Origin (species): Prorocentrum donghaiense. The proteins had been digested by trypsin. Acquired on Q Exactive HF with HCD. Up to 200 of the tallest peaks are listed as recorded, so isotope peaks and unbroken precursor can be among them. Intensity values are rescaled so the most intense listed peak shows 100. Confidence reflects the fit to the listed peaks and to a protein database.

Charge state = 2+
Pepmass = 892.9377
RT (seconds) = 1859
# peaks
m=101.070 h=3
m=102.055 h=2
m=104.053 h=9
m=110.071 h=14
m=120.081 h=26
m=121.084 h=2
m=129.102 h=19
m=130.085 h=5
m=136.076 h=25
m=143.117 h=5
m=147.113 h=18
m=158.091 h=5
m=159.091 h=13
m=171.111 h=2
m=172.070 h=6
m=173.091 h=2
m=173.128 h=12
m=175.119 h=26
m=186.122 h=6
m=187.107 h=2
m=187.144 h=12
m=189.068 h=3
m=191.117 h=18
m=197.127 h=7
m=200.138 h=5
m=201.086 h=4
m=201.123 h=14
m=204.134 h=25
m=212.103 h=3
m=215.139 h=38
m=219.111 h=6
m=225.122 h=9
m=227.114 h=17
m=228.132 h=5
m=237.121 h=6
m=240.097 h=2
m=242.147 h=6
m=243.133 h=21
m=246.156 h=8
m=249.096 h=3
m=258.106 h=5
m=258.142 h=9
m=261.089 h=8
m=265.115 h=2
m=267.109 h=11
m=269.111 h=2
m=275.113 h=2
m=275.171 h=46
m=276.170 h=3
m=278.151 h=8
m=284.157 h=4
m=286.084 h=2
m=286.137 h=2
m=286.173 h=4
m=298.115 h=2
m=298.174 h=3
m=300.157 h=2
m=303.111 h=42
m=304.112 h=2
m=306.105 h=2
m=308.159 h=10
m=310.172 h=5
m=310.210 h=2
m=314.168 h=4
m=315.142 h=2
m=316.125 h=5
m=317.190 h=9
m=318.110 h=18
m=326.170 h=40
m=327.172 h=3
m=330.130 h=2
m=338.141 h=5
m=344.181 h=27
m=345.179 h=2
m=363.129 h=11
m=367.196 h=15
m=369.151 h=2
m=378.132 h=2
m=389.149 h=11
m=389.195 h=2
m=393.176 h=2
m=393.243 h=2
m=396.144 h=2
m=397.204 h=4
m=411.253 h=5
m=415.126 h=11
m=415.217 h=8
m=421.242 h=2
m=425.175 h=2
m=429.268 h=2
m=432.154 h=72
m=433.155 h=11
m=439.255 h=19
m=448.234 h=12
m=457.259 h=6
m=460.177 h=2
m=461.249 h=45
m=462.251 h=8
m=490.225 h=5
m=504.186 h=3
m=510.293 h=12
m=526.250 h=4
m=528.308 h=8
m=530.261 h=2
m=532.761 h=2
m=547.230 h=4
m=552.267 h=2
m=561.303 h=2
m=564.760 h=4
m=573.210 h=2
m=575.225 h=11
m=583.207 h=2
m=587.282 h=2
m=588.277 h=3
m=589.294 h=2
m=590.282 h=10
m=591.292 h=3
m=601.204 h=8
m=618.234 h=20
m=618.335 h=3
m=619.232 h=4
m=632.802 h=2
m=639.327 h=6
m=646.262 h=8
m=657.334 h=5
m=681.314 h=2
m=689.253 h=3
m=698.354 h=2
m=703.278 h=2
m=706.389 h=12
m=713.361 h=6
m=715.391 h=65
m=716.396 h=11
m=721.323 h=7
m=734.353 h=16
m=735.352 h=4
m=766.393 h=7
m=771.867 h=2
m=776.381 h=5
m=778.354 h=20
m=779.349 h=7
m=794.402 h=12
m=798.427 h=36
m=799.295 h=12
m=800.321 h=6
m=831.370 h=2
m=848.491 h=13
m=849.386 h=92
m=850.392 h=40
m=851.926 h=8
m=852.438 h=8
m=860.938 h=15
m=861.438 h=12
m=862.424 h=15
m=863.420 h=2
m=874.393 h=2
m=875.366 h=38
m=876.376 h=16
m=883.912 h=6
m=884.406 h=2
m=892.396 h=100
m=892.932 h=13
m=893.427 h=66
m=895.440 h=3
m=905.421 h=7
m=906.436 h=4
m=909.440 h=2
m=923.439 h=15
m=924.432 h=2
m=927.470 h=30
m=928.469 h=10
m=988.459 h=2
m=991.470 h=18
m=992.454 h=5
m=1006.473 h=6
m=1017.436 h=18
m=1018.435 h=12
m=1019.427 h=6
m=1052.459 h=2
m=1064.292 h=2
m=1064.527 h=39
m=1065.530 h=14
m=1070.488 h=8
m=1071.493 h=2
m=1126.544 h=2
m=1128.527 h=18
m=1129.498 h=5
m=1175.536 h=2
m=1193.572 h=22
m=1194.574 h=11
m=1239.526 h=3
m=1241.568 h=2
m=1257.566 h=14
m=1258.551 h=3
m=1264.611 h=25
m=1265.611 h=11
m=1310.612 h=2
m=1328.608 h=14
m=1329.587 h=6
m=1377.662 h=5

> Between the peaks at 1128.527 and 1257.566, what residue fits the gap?
A gap of 129.039 fits glutamate (E), residue mass 129.043.

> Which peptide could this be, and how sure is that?
- ELTLAEHEM[Oxidation]PGLMAAR	near certain, 99%

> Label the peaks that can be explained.
- 102.055: a1+
- 104.053: imm M
- 110.071: imm H
- 158.091: y1-NH3+
- 175.119: y1+
- 215.139: a2+
- 225.122: b2-H2O+
- 243.133: b2+
- 246.156: y2+
- 314.168: int LAE
- 317.190: y3+
- 326.170: b3-H2O+
- 327.172: b3-H2O+ isotope
- 344.181: b3+
- 415.217: int TLAE
- 429.268: a4+
- 439.255: b4-H2O+
- 448.234: y4+
- 457.259: b4+
- 510.293: b5-H2O+
- 528.308: b5+
- 564.760: y10++
- 618.335: y6+
- 639.327: b6-H2O+
- 715.391: y7+
- 716.396: y7+ isotope
- 771.867: y14++
- 794.402: b7+
- 798.427: y8-CH4SO+
- 860.938: precursor-CH4SO++
- 861.438: precursor-CH4SO++ isotope
- 862.424: y8+
- 892.932: precursor++
- 923.439: b8+
- 927.470: y9-CH4SO+
- 928.469: y9-CH4SO+ isotope
- 991.470: y9+
- 1052.459: b9-H2O+
- 1064.527: y10-CH4SO+
- 1065.530: y10-CH4SO+ isotope
- 1070.488: b9+
- 1071.493: b9+ isotope
- 1128.527: y10+
- 1193.572: y11-CH4SO+
- 1194.574: y11-CH4SO+ isotope
- 1257.566: y11+
- 1264.611: y12-CH4SO+
- 1265.611: y12-CH4SO+ isotope
- 1328.608: y12+

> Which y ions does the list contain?
y1, y2, y3, y4, y6, y7, y8, y9, y10, y11, y12 and y14.